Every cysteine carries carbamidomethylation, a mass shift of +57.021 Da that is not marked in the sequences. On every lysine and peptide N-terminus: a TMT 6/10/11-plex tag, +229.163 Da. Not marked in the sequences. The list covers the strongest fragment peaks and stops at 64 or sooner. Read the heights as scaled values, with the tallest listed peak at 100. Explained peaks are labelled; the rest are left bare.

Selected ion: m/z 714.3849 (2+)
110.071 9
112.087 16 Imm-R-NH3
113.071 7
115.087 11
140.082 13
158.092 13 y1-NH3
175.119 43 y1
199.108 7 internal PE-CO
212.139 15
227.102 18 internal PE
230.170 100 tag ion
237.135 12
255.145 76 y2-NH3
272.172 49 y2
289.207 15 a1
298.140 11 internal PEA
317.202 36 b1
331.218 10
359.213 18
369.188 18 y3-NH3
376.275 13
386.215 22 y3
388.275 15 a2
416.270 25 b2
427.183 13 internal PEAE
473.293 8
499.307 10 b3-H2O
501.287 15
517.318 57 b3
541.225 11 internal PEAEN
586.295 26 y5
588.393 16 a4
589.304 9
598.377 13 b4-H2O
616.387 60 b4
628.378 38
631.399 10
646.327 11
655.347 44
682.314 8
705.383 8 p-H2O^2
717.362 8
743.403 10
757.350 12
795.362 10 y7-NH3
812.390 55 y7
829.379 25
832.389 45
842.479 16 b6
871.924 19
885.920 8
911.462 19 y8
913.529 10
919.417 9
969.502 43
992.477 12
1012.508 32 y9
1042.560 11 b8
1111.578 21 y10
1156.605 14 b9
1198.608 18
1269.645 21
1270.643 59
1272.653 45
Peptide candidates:
- SVTVPEAENPR: confident, 99%
Bonds covered: 8 of 10
Stretches of unproven order: P5-E6, A7-E8

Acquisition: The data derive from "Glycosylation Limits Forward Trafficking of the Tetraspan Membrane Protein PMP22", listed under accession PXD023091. Sample organism: Homo sapiens. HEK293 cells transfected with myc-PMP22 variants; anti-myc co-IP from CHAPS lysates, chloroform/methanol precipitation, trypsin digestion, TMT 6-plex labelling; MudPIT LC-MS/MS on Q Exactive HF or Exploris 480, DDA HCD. Conditions of this sample: strain: HEK293; material: cell lysate; treatment: anti-myc co-immunoprecipitation (PMP22 bait); extract: anti-myc immunoprecipitate; method: TMT 6-plex, MudPIT LC-MS/MS. Cleaved with trypsin. Ion dissociation was performed by HCD.